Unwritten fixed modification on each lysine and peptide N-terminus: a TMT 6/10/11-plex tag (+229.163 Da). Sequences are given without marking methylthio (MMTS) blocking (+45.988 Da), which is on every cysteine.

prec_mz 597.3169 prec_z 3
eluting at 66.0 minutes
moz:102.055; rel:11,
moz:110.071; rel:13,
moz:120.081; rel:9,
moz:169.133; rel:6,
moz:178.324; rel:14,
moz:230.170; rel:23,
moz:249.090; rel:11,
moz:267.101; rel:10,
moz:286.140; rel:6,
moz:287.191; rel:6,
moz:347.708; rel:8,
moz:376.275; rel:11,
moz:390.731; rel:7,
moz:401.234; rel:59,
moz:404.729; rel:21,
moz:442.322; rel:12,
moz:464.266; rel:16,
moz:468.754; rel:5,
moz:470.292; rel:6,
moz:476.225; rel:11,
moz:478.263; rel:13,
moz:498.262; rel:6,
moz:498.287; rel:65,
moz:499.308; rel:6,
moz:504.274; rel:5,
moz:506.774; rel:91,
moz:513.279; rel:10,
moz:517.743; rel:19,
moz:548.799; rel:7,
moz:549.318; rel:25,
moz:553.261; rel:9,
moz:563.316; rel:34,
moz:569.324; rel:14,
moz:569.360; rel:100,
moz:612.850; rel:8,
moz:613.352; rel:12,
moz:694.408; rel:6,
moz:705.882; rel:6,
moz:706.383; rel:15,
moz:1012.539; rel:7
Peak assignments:
267.101  y2 +M(+15.99)T
442.322  b2 +VI
694.408  b4 +HD
347.708  b4 2+
404.729  b5 2+ +N
478.263  b6 2+ +F
1012.539  b7 +G
506.774  b7 2+
563.316  b8 2+ +I
612.850  b9 2+ +V
705.882  b11 2+ +EG
102.055  y1-H2O
249.090  y2-H2O
498.262  b7-NH3 2+
286.140  internal VEG
110.071  imm. H
120.081  imm. F
230.170  intact tag
613.352  b9 2+ iso1
Putative peptide: VIHDNFGIVEGLM(+15.99)T (very strong)
Molecular formula: C77[13C]4H129N18[15N]O24S | Calculated mass: 1788.9283 Da | Explained intensity: 42% | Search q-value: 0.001

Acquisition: Species of origin: Mus musculus. Experimental condition: strain: C57BL/6J; material: quadriceps muscle; extract: TiO2 phosphopeptide enrichment (acetyl-lysine flow-through); sex: female; mixed groups: young, aged, aged + Corylin, pooled reference. Proteolysis: trypsin. MS used: Orbitrap Fusion Lumos.